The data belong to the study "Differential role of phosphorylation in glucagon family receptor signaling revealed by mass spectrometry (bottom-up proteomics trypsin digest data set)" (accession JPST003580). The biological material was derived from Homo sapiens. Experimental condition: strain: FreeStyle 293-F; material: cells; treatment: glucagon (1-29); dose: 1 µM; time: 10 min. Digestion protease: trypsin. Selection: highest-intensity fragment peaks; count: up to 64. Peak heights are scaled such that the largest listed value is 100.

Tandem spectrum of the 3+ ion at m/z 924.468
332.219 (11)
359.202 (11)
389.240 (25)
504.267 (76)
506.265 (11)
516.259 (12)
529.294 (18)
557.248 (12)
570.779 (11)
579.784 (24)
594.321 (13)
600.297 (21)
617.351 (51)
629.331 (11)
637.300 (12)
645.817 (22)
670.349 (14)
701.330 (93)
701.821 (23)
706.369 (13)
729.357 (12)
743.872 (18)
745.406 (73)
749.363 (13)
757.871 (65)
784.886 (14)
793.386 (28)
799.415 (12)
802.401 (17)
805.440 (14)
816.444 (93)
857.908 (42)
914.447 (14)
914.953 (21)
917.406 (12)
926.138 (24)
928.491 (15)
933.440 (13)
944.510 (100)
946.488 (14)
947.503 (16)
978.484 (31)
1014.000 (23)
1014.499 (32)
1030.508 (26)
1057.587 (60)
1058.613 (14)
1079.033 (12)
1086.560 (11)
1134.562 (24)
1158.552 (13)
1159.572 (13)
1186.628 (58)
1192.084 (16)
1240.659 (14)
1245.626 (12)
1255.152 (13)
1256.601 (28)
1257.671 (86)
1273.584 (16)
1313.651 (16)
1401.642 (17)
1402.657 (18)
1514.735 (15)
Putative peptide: KLDGE(cam)TTDLQDQIAELQAQIDELK
Confidence: outside chance, 25%
Other possibilities: KLD(cam)GETTDLQDQIAELQAQIDELK (outside chance, 20%); K(cam)LDGETTDLQDQIAELQAQIDELK (outside chance, 10%); something else (uncertain, 45%)
Ion assignments, taking the likeliest candidate: 389.240 is y3, 504.267 is y4, 617.351 is y5, 745.406 is y6, 816.444 is y7, 944.510 is y8, 1057.587 is y9, 529.294 is y9++, 1186.628 is y10, 1257.671 is y11, 629.331 is y11++, 1086.560 is y19++, 600.297 is b5, 802.401 is b7, 917.406 is b8, 1030.508 is b9, 1158.552 is b10, 579.784 is b10++, 1273.584 is b11, 637.300 is b11++, 1401.642 is b12, 701.330 is b12++, 1514.735 is b13, 757.871 is b13++, 793.386 is b14++, 857.908 is b15++, 914.447 is b16++, 978.484 is b17++, 1014.000 is b18++, 1134.562 is b20++, 1192.084 is b21++, 1256.601 is b22++, 799.415 is y7-NH3, 1240.659 is y11-NH3, 1313.651 is y23-NH3++, 570.779 is b10-H2O++, 749.363 is b13-NH3++, 784.886 is b14-NH3++, 914.953 is b16++ isotope, 1014.499 is b18++ isotope, 1402.657 is b12 isotope